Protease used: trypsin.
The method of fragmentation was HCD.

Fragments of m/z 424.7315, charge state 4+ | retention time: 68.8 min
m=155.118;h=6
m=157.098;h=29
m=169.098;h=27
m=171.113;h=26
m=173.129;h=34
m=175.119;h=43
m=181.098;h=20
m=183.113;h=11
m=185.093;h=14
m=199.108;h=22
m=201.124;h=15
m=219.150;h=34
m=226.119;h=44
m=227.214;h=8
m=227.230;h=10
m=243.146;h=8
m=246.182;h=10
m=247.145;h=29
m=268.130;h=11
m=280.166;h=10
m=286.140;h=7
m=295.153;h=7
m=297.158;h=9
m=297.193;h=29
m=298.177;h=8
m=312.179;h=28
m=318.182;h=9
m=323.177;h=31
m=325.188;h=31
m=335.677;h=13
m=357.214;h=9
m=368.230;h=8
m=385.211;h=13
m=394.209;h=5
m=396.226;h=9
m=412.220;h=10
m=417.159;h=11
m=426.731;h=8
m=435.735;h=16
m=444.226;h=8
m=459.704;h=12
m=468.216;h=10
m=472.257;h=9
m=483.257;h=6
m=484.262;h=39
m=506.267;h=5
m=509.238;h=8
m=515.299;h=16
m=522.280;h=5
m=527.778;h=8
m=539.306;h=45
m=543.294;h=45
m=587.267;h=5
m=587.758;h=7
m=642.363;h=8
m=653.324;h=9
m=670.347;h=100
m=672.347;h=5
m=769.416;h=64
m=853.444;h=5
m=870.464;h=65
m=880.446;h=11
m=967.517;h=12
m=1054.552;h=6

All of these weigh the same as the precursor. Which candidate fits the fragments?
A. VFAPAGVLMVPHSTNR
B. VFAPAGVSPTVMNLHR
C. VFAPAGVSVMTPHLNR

Candidate B, VFAPAGVSPTVMNLHR. b and y ions matched: 8 for A, 18 for B and 12 for C.

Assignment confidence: near certain, 99%
Ion assignments: GV internal = 157.098, AP internal = 169.098, PT-CO internal = 171.113, TV-CO internal = 173.129, y1 = 175.119, PT-H2O internal = 181.098, TV-H2O internal = 183.113, SP internal = 185.093, PT internal = 199.108, TV internal = 201.124, a2 = 219.150, PAG internal = 226.119, b2 = 247.145, SPT-H2O internal = 268.130, PTV-H2O internal = 280.166, SPT internal = 286.140, y2-NH3 = 295.153, APAG internal = 297.158, PTV internal = 298.177, y2 = 312.179, b3 = 318.182, y8+++ = 323.177, PAGV internal = 325.188, y5++ = 335.677, y6++ = 385.211, PAGVS internal = 412.220, y7-H2O++ = 426.731, y7++ = 435.735, y8++ = 484.262, a6 = 515.299, y4-NH3 = 522.280, y9++ = 527.778, y4 = 539.306, b6 = 543.294, b7 = 642.363, y5-NH3 = 653.324, y5 = 670.347, y6 = 769.416, y7-NH3 = 853.444, y7 = 870.464, y8 = 967.517, y9 = 1054.552